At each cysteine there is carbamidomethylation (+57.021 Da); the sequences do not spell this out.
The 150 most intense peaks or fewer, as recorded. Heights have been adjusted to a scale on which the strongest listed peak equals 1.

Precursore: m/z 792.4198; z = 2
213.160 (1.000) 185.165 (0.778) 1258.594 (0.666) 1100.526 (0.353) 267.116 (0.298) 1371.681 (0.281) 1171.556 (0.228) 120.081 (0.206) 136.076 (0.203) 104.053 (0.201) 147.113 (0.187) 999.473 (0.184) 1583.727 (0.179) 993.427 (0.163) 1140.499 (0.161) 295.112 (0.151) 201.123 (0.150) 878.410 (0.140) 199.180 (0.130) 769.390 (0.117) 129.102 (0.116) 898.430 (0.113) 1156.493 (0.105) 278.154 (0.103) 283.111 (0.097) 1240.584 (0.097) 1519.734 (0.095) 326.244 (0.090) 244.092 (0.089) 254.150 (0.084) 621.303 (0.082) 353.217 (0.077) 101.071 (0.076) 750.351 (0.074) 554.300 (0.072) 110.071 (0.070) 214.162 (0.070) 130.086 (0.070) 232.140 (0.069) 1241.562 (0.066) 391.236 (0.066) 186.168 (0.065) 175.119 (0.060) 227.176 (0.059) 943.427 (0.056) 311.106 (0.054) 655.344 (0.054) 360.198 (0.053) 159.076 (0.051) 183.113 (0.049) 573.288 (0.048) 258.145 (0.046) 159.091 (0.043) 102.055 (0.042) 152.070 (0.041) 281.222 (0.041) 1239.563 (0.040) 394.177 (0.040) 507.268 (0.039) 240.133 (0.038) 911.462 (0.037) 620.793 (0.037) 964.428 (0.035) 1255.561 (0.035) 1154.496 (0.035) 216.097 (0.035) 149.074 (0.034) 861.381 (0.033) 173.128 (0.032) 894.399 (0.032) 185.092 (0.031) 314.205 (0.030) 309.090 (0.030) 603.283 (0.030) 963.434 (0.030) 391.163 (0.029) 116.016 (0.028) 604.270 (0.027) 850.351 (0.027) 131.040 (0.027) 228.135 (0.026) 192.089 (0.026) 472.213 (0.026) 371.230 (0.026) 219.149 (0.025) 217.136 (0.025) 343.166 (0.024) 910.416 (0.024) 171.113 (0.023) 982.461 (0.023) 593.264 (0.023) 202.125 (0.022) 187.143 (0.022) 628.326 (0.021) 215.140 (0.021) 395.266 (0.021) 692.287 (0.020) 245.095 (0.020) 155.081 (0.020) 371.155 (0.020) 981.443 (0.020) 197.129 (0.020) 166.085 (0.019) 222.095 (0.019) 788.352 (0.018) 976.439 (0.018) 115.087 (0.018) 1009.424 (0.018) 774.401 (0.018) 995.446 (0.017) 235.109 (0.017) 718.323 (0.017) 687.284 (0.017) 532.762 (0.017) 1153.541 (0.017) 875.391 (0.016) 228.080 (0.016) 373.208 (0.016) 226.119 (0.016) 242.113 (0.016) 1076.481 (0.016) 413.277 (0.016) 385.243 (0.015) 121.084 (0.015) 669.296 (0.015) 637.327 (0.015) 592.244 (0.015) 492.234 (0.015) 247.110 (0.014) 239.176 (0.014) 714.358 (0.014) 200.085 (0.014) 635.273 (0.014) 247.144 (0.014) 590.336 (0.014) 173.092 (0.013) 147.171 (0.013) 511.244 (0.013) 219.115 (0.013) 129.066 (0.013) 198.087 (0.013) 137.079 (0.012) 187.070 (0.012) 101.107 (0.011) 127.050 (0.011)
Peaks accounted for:
y(1)	147.113
y(2)	278.154
y(3)	391.236
y(4)	554.300
y(5)	655.344
y(6)	769.390
y(7)	898.430
y(8)	999.473
y(9)	1100.526
y(10)	1171.556
y(11)	1258.594
y(12)	1371.681
b(2)	213.160
b(3)	326.244
b(4)	413.277
y(1)-H2O	129.102
y(1)-NH3	130.086
y(8)-NH3	982.461
y(10)-H2O	1153.541
y(11)-H2O	1240.584
y(11)-NH3	1241.562
y(11)-H2O++	620.793
b(4)-H2O	395.266
a(2)	185.165
internal AT-H2O	155.081
internal SA	159.076
internal AT	173.092
internal IS-CO	173.128
internal IS-H2O	183.113
internal NT-H2O	198.087
internal LI-CO	199.180
internal IS	201.123
internal NT	216.097
internal LI	227.176
internal EN	244.092
internal LIS	314.205
internal ISAT	373.208
internal LISA	385.243
immonium K	101.107
immonium E	102.055
immonium M	104.053
immonium Y	136.076
immonium Y isotope	137.079
a(2) isotope	186.168
internal IS isotope	202.125
b(2) isotope	214.162
internal EN isotope	245.095
Interpretation: VLISATTENTYLMK (confident)
Calculated mass: 1582.8276 Da
Explained intensity: 59%
Cleavages seen: 12 of 13
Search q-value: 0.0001
Order taken from the database: V1-L2

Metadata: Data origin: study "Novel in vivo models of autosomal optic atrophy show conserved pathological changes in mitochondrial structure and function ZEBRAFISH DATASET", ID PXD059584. The analysed material came from Danio rerio. The study tests how loss of Opa1, the gene behind autosomal optic atrophy, affects mitochondrial proteins in vivo, using zebrafish opa1 crispant larvae. Heads of opa1 crispant and buffer-injected control larvae at about 123 hours post fertilisation were compared by label-free proteomics. Recorded for this sample: material: larval heads. Enzyme: trypsin. The instrument was Q Exactive. Fragment m/z values are singly charged equivalents where a charge could be assigned, and as recorded otherwise.